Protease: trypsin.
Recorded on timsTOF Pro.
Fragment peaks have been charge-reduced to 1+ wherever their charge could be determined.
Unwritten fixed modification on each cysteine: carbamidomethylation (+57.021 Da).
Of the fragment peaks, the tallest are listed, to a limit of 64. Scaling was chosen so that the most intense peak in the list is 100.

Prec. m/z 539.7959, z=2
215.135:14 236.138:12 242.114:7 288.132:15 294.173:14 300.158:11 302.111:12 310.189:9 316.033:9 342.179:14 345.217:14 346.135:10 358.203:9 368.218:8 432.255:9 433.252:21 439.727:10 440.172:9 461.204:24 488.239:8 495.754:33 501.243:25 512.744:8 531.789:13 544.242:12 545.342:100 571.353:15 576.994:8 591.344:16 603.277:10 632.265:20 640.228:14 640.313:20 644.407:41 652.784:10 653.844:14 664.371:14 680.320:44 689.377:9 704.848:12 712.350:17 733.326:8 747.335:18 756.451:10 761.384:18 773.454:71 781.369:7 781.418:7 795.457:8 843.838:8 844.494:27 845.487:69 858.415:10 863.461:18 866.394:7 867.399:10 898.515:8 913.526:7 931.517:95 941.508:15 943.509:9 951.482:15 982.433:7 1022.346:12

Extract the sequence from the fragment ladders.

For the precursor at m/z 539.7959 in charge state 2+, the neutral mass is 1077.577 Da.

y series, C-terminal end first, starting from the mass of water plus a proton (19.018):
y 432.255: +413.237 = residues left unassigned
y 545.342: +113.087 = L/I
y 644.407: +99.065 = V
y 773.454: +129.047 = E
y 844.494: +71.040 = A
y 931.517: +87.023 = S
Remainder from the last y ion to MH+: 147.07 = F

Sequence with mass gaps: FSAEVL(413.237 Da). Any L could be I.

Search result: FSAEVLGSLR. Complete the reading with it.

413.237 = GSLR (calculated 413.239)
Its calculated mass is 1077.582 Da, and the precursor gives 1077.577.

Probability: 0.99
Ions assigned: b3-18 (288.132), int(AEV) (300.158), y3-17 (358.203), y4 (432.255), y5 (545.342), y6 (644.407), y7 (773.454), y8 (844.494), y9 (931.517)